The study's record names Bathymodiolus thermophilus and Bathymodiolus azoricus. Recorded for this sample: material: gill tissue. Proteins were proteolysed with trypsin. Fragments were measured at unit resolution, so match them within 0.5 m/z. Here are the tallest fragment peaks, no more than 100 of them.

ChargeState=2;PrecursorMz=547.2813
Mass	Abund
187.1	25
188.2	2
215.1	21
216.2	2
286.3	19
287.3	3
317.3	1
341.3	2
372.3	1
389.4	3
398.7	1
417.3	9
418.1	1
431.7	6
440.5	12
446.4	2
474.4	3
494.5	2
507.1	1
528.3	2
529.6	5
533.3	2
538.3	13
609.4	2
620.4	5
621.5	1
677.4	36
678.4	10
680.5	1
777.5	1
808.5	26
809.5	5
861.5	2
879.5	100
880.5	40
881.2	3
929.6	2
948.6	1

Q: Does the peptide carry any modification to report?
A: The answer is no.

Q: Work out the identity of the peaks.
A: 677.4 -> y7 | 808.5 -> y8 +M | 879.5 -> y9 +A | 440.5 -> y9^2 | 215.1 -> b2 +TI | 286.3 -> b3 +A | 417.3 -> b4 +M | 474.4 -> b5 +G | 861.5 -> y9-H2O | 187.1 -> a2 | 389.4 -> a4 | 538.3 -> precursor-H2O^2 | 418.1 -> b4 iso1 | 678.4 -> y7 iso1 | 809.5 -> y8 iso1 | 880.5 -> y9 iso1

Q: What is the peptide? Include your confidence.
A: TIAMGSSEGLK 99%

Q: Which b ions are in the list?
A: b2, b3, b4 and b5.

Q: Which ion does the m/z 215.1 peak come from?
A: You are looking at b2 at m/z 215.1, which corresponds to the first 2 residues (TI), charge 1+.

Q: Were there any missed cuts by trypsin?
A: None present.